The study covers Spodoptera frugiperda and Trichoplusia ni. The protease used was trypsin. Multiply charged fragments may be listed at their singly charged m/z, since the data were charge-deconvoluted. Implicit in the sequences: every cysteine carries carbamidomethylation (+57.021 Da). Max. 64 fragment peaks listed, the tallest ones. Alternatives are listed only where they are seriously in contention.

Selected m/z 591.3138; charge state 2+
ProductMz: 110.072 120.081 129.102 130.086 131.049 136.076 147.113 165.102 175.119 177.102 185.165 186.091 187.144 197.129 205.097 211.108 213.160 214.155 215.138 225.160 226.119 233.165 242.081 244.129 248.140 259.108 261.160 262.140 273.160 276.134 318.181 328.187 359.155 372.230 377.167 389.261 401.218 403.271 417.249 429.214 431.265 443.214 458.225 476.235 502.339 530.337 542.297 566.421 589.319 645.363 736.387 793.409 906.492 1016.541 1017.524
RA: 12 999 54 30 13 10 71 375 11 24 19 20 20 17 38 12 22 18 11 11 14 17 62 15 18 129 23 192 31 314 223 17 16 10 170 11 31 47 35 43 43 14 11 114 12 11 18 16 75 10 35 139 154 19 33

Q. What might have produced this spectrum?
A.
  FQLGFLVDDK, 0.99

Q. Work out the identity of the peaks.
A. 120.081 = imm(F), 129.102 = y1-H2O, 130.086 = y1-NH3, 147.113 = y1, 177.102 = internal GF-CO, 185.165 = internal LV-CO, 205.097 = internal GF, 213.160 = internal LV, 233.165 = internal FL-CO, 244.129 = y2-H2O, 248.140 = a2, 259.108 = b2-NH3, 261.160 = internal FL, 262.140 = y2, 276.134 = b2, 318.181 = internal LGF, 328.187 = internal LVD, 359.155 = y3-H2O, 377.167 = y3, 417.249 = internal GFLV, 429.214 = b4-NH3, 431.265 = internal LGFL, 443.214 = internal LVDD, 458.225 = y4-H2O, 476.235 = y4, 589.319 = y5, 736.387 = y6, 793.409 = y7, 906.492 = y8, 1016.541 = y9-H2O

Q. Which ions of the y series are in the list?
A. y1, y2, y3, y4, y5, y6, y7 and y8.